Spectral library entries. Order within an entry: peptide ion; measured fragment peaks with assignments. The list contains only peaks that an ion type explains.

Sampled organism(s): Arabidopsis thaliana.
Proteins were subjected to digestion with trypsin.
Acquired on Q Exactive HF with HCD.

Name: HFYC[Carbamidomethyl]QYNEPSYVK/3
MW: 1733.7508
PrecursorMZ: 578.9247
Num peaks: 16
110.072 17 imm. H
120.081 15 imm. F
129.102 13 y1-H2O
130.086 13 y1-NH3
136.076 100 imm. Y
147.113 21 y1
246.180 10 y2
257.139 10 a2
285.134 25 b2
348.157 10 PSY internal
430.187 12 b3-H2O
448.198 21 b3
593.330 51 y5
608.228 16 b4
736.287 28 b5
836.415 22 y7
Confidence: confident, 99%